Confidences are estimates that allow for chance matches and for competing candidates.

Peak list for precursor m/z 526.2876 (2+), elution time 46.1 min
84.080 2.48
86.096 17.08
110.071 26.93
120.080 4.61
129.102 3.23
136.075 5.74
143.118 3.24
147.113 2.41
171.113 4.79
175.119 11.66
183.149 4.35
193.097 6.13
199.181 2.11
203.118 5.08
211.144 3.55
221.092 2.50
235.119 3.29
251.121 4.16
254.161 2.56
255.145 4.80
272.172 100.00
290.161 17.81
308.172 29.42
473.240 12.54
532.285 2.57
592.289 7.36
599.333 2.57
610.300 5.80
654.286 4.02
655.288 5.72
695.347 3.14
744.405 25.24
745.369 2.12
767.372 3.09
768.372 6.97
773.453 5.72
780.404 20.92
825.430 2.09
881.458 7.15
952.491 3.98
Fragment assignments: 86.096 imm L/I | 110.071 imm H | 120.080 imm F | 143.118 a2 | 171.113 b2 | 175.119 y1 | 183.149 int(PL-CO) | 203.118 b4 2+ | 211.144 int(PL) | 235.119 int(HP) | 254.161 y2-H2O | 255.145 y2-NH3 | 272.172 y2 | 290.161 b3-H2O | 308.172 b3 | 473.240 int(PLFD) | 744.405 y6 | 780.404 b7 | 881.458 y7
Leading candidate: GLHPLFDPR
Match confidence: 99%
Precursor mass error: -0.4 ppm
Matched intensity: 78%
Backbone bonds with an ion: 5 of 8
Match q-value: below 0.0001
Protein's organism: Toxoplasma gondii
Neutral mass: 1050.561 Da

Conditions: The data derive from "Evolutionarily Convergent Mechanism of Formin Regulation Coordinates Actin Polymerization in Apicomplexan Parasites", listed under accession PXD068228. This one is from Toxoplasma gondii ME49. Digest: trypsin. The measurements were made on Orbitrap Eclipse.